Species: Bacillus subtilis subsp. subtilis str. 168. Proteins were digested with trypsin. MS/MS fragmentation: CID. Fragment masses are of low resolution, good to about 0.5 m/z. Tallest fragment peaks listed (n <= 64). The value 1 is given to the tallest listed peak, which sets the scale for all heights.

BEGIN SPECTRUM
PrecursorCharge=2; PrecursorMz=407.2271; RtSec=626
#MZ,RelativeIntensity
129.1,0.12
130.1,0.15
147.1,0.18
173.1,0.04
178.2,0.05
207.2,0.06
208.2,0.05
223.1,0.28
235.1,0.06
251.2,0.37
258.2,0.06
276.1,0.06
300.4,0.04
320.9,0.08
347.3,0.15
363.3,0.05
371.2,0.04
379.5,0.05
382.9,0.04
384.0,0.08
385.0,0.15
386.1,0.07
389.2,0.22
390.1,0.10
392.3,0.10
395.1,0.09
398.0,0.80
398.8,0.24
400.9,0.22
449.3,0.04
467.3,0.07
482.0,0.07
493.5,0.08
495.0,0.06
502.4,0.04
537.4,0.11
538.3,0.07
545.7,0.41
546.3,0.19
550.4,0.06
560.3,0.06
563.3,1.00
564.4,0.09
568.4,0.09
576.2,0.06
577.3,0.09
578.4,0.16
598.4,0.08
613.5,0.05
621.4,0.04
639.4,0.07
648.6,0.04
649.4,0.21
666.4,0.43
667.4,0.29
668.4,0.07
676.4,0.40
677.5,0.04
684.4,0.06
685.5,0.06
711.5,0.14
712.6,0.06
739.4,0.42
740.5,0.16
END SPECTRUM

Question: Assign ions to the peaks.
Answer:
147.1: y1 +K
347.3: y3 +TV
563.3: y5 +SE
676.4: y6 +I
251.2: b2 +HI
467.3: b4 +SE
568.4: b5 +T
667.4: b6 +V
129.1: y1-H2O
130.1: y1-NH3
546.3: y5-NH3
449.3: b4-H2O
550.4: b5-H2O
649.4: b6-H2O
223.1: a2
639.4: a6
398.0: p-H2O++
564.4: y5 13C
668.4: b6 13C
677.5: y6 13C

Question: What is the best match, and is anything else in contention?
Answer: {"HISETVK": 0.99}

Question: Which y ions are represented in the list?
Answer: y1, y3, y5 and y6.

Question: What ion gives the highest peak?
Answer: At m/z 563.3: y5, corresponding to the last 5 residues (SETVK), charge 1+.

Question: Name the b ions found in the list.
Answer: b2, b4, b5 and b6.